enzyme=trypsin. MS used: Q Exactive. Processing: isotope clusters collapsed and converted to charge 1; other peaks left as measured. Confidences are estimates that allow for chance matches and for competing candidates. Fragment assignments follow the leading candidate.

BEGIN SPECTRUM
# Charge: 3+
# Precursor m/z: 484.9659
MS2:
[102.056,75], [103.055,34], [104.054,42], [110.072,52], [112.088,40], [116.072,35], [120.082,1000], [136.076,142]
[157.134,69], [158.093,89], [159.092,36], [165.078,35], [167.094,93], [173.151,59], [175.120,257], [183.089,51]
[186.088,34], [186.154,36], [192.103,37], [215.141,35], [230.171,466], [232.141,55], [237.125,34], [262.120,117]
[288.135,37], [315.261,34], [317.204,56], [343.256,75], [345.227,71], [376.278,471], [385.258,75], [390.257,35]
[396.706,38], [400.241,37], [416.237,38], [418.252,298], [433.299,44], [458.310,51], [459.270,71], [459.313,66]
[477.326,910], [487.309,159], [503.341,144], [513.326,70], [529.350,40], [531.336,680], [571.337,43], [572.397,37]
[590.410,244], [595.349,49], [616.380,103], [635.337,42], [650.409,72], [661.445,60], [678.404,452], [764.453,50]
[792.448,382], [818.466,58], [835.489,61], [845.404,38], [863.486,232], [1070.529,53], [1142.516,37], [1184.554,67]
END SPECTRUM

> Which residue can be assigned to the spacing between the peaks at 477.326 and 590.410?
The interval measures 113.084 and matches leucine or isoleucine (L/I), residue mass 113.084.

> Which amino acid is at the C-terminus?
Residue: lysine (K).

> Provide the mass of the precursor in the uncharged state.
Computed: 1451.876 Da. Method: (m/z − 1.00728) × 3.

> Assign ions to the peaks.
m/z 376.278: y1 +K(tmt)
m/z 477.326: y2 +T
m/z 590.410: y3 +L
m/z 661.445: y4 +A
m/z 317.204: b1 +(tmt)-S
m/z 418.252: b2 +T
m/z 531.336: b3 +L
m/z 678.404: b4 +F
m/z 792.448: b5 +N
m/z 863.486: b6 +A
m/z 459.313: y2-H2O
m/z 572.397: y3-H2O
m/z 400.241: b2-H2O
m/z 513.326: b3-H2O
m/z 390.257: a2
m/z 503.341: a3
m/z 650.409: a4
m/z 764.453: a5
m/z 835.489: a6
m/z 158.093: NA-CO internal
m/z 186.088: NA internal
m/z 215.141: TL internal
m/z 262.120: FN internal
m/z 120.082: immonium F
m/z 230.171: whole tag

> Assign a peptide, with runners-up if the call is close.
(tmt)-STLFNALTK(tmt)
Est. probability: 0.99

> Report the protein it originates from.
GTPase HflX (hflX, Q0K968), residues 215 to 223; it is shared, with other genes numbering 1.